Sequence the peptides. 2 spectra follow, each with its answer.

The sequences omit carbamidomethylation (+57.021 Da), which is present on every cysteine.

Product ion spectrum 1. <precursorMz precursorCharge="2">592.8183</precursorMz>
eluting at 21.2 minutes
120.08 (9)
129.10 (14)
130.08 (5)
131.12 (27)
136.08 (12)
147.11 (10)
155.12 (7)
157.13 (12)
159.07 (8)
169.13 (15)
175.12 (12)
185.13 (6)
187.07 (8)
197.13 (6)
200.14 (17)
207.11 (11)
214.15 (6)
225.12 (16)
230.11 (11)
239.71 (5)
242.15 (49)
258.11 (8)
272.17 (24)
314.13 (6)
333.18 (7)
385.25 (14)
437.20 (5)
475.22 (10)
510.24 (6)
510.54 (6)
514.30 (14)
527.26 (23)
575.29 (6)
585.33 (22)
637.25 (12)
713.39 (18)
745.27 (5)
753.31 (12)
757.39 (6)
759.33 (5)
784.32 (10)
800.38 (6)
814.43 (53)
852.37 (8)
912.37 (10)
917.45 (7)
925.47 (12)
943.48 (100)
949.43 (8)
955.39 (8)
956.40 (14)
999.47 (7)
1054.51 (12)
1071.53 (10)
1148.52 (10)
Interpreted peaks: 175.12 [y1+], 214.15 [a2+], 225.12 [b2-NH3+], 230.11 [int TQ], 242.15 [b2+], 258.11 [int QE], 272.17 [y2+], 385.25 [y3+], 514.30 [y4+], 527.26 [y9-H2O++], 585.33 [y5+], 713.39 [y6+], 814.43 [y7+], 925.47 [y8-H2O+], 943.48 [y8+], 1054.51 [y9-NH3+], 1071.53 [y9+]
Sequence: IQETQAELPR (confidence 99%)
Calculated mass: 1183.6197 Da | Intensity explained: 54% | Backbone bonds with an ion: 9 of 9 | Source protein: DNA replication licensing factor MCM6 (MCM6, Q14566) | Organism: Homo sapiens | Order not fixed by the main ion series: none

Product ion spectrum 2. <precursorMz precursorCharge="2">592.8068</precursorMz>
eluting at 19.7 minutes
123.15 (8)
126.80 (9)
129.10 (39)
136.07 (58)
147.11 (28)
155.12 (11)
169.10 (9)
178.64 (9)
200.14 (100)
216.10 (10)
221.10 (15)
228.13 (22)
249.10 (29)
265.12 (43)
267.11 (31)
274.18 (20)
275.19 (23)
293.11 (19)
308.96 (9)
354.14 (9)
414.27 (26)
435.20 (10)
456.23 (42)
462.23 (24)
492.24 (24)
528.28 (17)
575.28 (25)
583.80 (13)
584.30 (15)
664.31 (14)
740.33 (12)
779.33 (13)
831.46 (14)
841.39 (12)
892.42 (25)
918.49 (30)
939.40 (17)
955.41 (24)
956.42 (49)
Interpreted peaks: 129.10 [y1-H2O+], 147.11 [y1+], 249.10 [b2-H2O+], 267.11 [b2+], 354.14 [b3+], 414.27 [y4+], 528.28 [y10++], 583.80 [prec-H2O++], 584.30 [prec-H2O++ 13C], 831.46 [y8+], 918.49 [y9+]
Sequence: EHSAFQAPAVK (confidence 90%)
Calculated mass: 1183.5986 Da | Intensity explained: 28% | Backbone bonds with an ion: 5 of 10 | Source protein: Translocating chain-associated membrane protein 1 (TRAM1, Q15629) | Organism: Homo sapiens | Order not fixed by the main ion series: A4-A7, P8-V10

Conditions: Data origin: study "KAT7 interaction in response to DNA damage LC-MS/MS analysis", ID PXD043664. Sample: Homo sapiens. Experimental condition: strain: HCT116; material: cells, KAT7 immunoprecipitate; extract: anti-KAT7 immunoprecipitation. enzyme=trypsin. The peptide ions were fragmented by HCD; the mass spectrometer was Orbitrap Exploris 480.